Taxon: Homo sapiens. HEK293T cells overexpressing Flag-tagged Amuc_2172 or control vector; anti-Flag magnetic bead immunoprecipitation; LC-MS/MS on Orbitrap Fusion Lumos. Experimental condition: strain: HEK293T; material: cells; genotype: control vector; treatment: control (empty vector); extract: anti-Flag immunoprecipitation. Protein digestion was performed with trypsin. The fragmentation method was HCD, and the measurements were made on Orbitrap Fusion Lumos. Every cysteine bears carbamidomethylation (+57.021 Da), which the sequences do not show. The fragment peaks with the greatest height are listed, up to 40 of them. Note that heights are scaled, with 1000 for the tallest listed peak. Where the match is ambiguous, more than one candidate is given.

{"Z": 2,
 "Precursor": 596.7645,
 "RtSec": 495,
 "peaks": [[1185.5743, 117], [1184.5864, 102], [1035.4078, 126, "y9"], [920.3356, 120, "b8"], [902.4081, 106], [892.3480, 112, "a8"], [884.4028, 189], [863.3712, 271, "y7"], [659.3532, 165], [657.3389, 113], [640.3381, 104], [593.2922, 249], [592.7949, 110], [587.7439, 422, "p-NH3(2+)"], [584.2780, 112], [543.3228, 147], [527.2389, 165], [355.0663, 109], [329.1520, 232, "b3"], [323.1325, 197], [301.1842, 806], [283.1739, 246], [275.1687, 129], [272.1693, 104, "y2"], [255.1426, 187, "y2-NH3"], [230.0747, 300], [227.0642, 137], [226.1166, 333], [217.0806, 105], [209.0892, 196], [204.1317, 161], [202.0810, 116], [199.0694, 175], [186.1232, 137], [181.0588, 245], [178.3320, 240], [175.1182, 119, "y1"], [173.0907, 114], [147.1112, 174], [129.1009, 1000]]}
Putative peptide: RGDSQECSPR picked at isotope +1 (likely)
Observed mass: 1191.514 Da (M+1 peak)